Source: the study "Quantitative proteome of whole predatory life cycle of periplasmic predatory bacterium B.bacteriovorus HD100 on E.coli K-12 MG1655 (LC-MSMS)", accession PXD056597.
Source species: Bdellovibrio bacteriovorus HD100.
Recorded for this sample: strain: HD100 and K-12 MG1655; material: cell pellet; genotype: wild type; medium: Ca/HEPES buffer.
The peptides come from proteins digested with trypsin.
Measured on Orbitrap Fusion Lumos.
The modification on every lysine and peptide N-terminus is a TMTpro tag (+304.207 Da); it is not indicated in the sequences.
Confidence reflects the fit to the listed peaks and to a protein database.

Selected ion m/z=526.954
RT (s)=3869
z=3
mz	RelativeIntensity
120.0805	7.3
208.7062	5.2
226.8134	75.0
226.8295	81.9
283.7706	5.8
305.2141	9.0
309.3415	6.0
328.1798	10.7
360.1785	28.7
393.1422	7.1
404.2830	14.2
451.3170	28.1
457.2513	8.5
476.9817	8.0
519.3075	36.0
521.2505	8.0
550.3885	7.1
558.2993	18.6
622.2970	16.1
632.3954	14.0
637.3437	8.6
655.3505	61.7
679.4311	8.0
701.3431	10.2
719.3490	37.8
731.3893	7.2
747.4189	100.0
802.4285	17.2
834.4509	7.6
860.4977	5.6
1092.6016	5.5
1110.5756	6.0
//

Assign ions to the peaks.
whole tag = 305.21 | y6-CH4SO²⁺ = 328.18 | y6²⁺ = 360.18 | b1 = 404.28 | y4-CH4SO = 457.25 | b2 = 519.31 | y4 = 521.25 | y5-CH4SO = 558.30 | y5 = 622.30 | b3 = 632.40 | y6-CH4SO = 655.35 | y6-H2O = 701.34 | y6 = 719.35 | b4 = 747.42 | b5 = 860.50

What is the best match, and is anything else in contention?
VDLDLPTM[Oxidation]QAR (prob. 99%)

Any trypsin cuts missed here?
Missed cleavages: none.

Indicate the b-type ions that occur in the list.
b1, b2, b3, b4 and b5.

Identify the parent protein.
Dihydrolipoyl dehydrogenase (lpdA, Q6MJP0), residues 79 to 89.